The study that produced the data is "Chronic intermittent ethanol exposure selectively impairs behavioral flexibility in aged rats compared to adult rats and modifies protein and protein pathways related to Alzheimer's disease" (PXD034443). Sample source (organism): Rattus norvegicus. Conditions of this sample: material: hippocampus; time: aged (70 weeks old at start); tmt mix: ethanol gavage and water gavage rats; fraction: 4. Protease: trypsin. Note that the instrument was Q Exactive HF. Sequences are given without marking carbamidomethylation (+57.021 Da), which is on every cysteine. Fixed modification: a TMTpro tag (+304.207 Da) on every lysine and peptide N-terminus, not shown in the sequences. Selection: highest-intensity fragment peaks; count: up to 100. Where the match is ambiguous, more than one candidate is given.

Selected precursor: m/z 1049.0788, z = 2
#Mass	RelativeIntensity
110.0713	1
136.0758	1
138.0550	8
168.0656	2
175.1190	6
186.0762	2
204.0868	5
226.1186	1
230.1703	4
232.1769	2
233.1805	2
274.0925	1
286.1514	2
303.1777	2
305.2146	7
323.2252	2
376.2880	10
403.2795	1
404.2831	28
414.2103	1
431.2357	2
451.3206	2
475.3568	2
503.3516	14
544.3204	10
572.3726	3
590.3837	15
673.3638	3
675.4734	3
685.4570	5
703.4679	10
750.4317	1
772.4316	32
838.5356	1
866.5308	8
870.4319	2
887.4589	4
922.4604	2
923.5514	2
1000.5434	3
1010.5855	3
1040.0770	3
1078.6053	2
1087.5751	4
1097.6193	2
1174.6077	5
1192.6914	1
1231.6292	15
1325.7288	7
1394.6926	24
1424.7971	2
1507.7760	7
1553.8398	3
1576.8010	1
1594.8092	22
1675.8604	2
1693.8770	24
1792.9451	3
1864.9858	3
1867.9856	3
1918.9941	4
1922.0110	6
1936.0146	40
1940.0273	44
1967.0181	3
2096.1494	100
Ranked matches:
#1 VVSIYGSSIDVELQQR | secure, 99%
Modified residues: only the fixed ones; Chemical formula: C86[13C]7H154N22[15N]2O30; Precursor mass error: -0.4 ppm; Bonds covered: 15 of 15; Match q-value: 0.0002; Order taken from the database: none
Ions assigned: [(136.0758, "Imm-Y"), (175.1190, "y1"), (286.1514, "y2-NH3"), (303.1777, "y2"), (305.2146, "whole tag"), (376.2880, "a1"), (404.2831, "b1"), (414.2103, "y3-NH3"), (431.2357, "y3"), (475.3568, "a2"), (503.3516, "b2"), (544.3204, "y4"), (572.3726, "b3-H2O"), (590.3837, "b3"), (673.3638, "y5"), (675.4734, "a4"), (685.4570, "b4-H2O"), (703.4679, "b4"), (772.4316, "y6"), (838.5356, "a5"), (866.5308, "b5"), (870.4319, "y7-NH3"), (887.4589, "y7"), (923.5514, "b6"), (1000.5434, "y8"), (1010.5855, "b7"), (1040.0770, "p-H2O^2"), (1087.5751, "y9"), (1097.6193, "b8"), (1174.6077, "y10"), (1192.6914, "b9-H2O"), (1231.6292, "y11"), (1325.7288, "b10"), (1394.6926, "y12"), (1424.7971, "b11"), (1507.7760, "y13"), (1553.8398, "b12"), (1576.8010, "y14-H2O"), (1594.8092, "y14"), (1675.8604, "y15-H2O"), (1693.8770, "y15")]